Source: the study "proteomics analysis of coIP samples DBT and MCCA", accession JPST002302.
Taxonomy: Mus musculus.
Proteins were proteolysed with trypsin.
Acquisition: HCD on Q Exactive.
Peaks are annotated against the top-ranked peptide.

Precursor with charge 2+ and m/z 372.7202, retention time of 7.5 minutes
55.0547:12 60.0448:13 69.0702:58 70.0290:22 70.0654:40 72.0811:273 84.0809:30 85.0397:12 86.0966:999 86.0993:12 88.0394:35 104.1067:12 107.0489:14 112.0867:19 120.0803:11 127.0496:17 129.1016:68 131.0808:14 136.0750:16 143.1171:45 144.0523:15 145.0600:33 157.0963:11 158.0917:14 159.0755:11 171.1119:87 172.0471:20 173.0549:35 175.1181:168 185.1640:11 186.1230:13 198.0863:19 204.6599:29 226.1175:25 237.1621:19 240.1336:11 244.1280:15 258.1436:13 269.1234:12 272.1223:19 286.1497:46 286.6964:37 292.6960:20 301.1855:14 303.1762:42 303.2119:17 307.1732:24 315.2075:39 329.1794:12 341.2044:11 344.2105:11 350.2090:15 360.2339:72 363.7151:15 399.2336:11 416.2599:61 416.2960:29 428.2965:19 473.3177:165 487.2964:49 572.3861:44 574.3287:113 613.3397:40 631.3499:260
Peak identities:
immonium S	60.0448
immonium L/I	86.0966
immonium R-NH3	112.0867
internal GS-H2O	127.0496
internal SA-CO	131.0808
a2	143.1171
internal GS	145.0600
y1-NH3	158.0917
internal SA	159.0755
b2	171.1119
y1	175.1181
b3-H2O	240.1336
b3	258.1436
y2-NH3	286.1497
a4	301.1855
y2	303.1762
y6-H2O^2+	307.1732
b4	329.1794
precursor-H2O^2+	363.7151
y3-NH3	399.2336
y3	416.2599
y4	487.2964
y5	574.3287
y6-H2O	613.3397
y6	631.3499
Candidate: IGSAIQR, secure, 99%
Modified residues: none
Formula: C31H57N11O10
Monoisotopic mass: 743.4290 Da
Mass error: -4.2 ppm
Share of listed intensity explained: 61%
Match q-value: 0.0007
Neutral mass: 743.426 Da
Stretches of unproven order: none